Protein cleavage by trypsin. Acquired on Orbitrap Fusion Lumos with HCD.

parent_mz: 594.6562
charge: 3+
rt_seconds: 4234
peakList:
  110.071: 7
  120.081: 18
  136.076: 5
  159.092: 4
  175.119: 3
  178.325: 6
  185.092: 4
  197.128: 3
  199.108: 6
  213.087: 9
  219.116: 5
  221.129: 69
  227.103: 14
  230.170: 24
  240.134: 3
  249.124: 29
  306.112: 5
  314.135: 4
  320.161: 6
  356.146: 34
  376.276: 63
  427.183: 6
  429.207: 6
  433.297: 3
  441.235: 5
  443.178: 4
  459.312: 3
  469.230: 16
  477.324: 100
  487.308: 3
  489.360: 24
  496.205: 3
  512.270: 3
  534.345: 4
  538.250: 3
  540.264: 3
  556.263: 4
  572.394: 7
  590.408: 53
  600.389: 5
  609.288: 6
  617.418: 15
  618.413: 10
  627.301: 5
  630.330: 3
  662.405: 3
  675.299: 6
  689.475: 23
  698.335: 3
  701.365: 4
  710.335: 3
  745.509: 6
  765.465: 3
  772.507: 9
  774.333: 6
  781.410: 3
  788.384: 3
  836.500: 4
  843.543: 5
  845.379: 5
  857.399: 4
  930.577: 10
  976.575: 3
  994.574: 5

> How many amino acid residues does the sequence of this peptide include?
14 residues long.

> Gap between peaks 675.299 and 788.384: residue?
Delta = 113.085; match: leucine or isoleucine (L/I) (residue mass 113.084).

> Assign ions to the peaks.
mz,ion
120.081,immonium F
199.108,internal PE-CO
221.129,a2
227.103,internal PE
230.170,tag ion
249.124,b2
306.112,internal SAM(ox)
320.161,b3
356.146,internal PEE
376.276,y1
427.183,internal APEE
459.312,y2-H2O
469.230,internal PEEI
477.324,y2
556.263,internal PEEIS
572.394,y3-H2O
590.408,y3
627.301,internal PEEISA
675.299,b6
689.475,y4
788.384,b7
857.399,b8-H2O
930.577,y7-CH4SO
976.575,y7-H2O
994.574,y7

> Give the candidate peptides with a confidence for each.
TFAPEEISAM(ox)VLTK(tmt) (0.99)

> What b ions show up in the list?
b2, b3, b6 and b7.

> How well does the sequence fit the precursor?
m/z calculated: 594.6567. Resulting error: -0.9 ppm.

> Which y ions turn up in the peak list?
y1, y2, y3, y4 and y7.

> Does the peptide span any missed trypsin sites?
Zero.